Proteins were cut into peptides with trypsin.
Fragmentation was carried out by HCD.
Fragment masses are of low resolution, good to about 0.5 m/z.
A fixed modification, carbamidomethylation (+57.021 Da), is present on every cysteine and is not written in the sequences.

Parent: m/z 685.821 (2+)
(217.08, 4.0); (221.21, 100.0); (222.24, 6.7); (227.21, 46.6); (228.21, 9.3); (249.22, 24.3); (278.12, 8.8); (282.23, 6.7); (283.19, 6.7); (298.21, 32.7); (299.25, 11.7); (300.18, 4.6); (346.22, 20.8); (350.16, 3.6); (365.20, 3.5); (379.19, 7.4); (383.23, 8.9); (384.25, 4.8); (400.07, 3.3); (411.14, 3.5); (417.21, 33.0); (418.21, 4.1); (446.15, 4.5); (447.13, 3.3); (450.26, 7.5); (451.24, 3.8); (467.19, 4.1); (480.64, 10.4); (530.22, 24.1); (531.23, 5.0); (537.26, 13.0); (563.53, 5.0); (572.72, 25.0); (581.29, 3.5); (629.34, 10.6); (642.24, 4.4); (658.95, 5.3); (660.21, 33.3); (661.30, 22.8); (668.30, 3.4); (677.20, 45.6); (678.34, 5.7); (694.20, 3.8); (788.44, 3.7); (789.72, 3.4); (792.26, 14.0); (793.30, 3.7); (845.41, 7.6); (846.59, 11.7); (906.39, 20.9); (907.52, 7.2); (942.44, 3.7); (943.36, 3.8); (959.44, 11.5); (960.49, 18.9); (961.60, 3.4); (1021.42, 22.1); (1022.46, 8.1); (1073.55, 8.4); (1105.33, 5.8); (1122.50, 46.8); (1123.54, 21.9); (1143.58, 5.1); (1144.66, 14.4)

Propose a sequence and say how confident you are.
TFTDNDFLAGNR
Confidence: 99%
Lower-ranked matches: none found

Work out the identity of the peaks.
ion	m/z
a2	221.21
b2	249.22
y3	346.22
b3	350.16
y4-17	400.07
y4	417.21
y4 M+1	418.21
y5	530.22
y5 M+1	531.23
b6	694.20
y7	792.26
y7 M+1	793.30
y8	906.39
y8 M+1	907.52
y9	1021.42
y9 M+1	1022.46
y10	1122.50
y10 M+1	1123.54

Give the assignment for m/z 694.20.
The ion b6 gives the peak at m/z 694.20; it corresponds to the first 6 residues (TFTDND), charge 1+.

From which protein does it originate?
Uncharacterized ABC transporter permease YknZ (yknZ, O31712), residues 141 to 152.